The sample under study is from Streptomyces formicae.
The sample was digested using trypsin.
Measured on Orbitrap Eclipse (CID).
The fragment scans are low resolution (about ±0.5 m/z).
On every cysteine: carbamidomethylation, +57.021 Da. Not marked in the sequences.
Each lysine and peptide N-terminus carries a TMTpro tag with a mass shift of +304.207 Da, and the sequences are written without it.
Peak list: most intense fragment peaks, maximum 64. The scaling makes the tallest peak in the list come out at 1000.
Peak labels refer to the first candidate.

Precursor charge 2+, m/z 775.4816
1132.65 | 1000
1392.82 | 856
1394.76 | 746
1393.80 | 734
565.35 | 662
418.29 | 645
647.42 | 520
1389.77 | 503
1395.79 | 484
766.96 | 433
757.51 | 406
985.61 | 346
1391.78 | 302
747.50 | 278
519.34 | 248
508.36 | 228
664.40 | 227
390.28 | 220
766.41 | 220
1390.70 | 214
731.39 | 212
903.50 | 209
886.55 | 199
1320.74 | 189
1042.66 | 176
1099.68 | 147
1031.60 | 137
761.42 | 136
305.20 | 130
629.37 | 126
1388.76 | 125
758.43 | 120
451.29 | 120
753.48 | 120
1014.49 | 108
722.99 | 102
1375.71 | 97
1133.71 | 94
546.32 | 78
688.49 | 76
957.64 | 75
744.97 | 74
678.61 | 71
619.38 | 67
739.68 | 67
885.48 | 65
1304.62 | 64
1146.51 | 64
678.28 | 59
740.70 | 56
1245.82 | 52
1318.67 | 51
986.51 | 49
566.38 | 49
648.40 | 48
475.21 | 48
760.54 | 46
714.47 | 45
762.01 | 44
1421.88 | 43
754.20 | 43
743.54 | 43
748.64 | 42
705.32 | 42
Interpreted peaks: 451.29 = y1 +K, 508.36 = y2 +G, 565.35 = y3 +G, 903.50 = y6 +QPL, 1031.60 = y7 +Q, 1132.65 = y8 +T, 418.29 = b1 +I, 519.34 = b2 +T, 647.42 = b3 +Q, 985.61 = b6 +QPL, 1042.66 = b7 +G, 1099.68 = b8 +G, 885.48 = y6-H2O, 886.55 = y6-NH3, 629.37 = b3-H2O, 390.28 = a1, 619.38 = a3, 747.50 = a4, 957.64 = a6, 757.51 = b4-H2O or y5-H2O, 766.96 = precursor-H2O++, 566.38 = y3 isotope, 648.40 = b3 isotope, 986.51 = b6 isotope, 1133.71 = y8 isotope
Interpretation: ITQQPLGGK (prob. 99%)
Modifications: only the fixed ones | Monoisotopic mass: 1548.9485 Da | Precursor mass error: +0.1 ppm | Intensity explained: 49% | Organism: Streptomyces formicae | Observed mass: 1548.949 Da